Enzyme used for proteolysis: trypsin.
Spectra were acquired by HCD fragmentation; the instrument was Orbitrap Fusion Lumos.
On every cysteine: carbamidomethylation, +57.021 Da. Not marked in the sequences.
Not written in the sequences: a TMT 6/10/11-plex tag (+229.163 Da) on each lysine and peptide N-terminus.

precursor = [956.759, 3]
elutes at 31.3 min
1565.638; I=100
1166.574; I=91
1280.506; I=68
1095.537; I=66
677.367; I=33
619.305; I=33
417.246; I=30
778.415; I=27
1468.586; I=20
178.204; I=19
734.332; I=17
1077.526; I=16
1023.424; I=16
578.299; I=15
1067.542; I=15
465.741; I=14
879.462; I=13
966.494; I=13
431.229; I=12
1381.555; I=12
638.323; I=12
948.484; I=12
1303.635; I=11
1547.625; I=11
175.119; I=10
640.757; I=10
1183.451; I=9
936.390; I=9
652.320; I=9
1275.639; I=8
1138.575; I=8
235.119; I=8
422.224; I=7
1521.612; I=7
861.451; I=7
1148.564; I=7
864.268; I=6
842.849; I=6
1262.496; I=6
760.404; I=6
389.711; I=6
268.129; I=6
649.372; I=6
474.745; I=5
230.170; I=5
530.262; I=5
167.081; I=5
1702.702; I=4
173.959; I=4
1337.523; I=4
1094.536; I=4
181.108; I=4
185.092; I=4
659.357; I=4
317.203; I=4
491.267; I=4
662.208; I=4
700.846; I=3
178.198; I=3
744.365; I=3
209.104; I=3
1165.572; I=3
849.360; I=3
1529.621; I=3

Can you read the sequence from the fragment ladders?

The precursor at m/z 956.759, charge 3+, has a neutral mass of 2867.255 Da.

From a start of water plus a proton (19.018), the y ions read from the C-terminal end:
y1 175.119: +156.101 = R
y3 417.246: +242.127 = a mass that would fit E + L/I
y5 619.305: +202.059 = a mass that would fit A + M, or D + S
y6 734.332: +115.027 = D
y7 849.360: +115.028 = D
y8 936.390: +87.030 = S
y9 1023.424: +87.034 = S
y10 1183.451: +160.027 = C(+57.02)
y11 1280.506: +97.055 = P
y12 1381.555: +101.049 = T
y13 1468.586: +87.031 = S
y14 1565.638: +97.052 = P
y15 1702.702: +137.064 = H
Gap between the last y ion and the whole peptide (MH+): 1165.56 = a gap of unknown composition

Reading from the N-terminal end, the b series starts at a proton (1.007):
b1 317.203: +316.196 = S with the terminal +229.16
b3 491.267: +174.064 = tentatively S + S
b4 578.299: +87.032 = S
b5 677.367: +99.068 = V
b6 778.415: +101.048 = T
b7 879.462: +101.047 = T
b8 966.494: +87.032 = S
b9 1095.537: +129.043 = E
b10 1166.574: +71.037 = A
b11 1303.635: +137.061 = H

Reading, N- to C-terminus: S{174.064}SVTTSEAHPSTPCSSDD{202.059}{242.127}R (unresolved stretches are given as masses).

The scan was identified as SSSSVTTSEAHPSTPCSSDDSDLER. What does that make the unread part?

- SS: calculated 174.064, observed 174.064
- SD: calculated 202.059, observed 202.059
- LE: calculated 242.127, observed 242.127
The whole peptide comes to 2867.257 Da, against 2867.255 measured.

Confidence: near certain, 99%
Matched peaks: 167.081 = int PS-H2O, 175.119 = y1, 181.108 = int AH-CO, 185.092 = int PS, 209.104 = int AH, 230.170 = whole tag, 235.119 = int HP, 317.203 = b1, 417.246 = y3, 491.267 = b3, 578.299 = b4, 619.305 = y5, 640.757 = y11++, 649.372 = a5, 652.320 = b11++, 659.357 = b5-H2O, 662.208 = int PCSSDD, 677.367 = b5, 700.846 = b12++, 734.332 = y6, 744.365 = b13++, 760.404 = b6-H2O, 778.415 = b6, 842.849 = y15-H2O++, 849.360 = y7, 861.451 = b7-H2O, 879.462 = b7, 936.390 = y8, 948.484 = b8-H2O, 966.494 = b8, 1023.424 = y9, 1067.542 = a9, 1077.526 = b9-H2O, 1095.537 = b9, 1138.575 = a10, 1148.564 = b10-H2O, 1166.574 = b10, 1183.451 = y10, 1262.496 = y11-H2O, 1275.639 = a11, 1280.506 = y11, 1303.635 = b11, 1381.555 = y12, 1468.586 = y13, 1547.625 = y14-H2O, 1565.638 = y14, 1702.702 = y15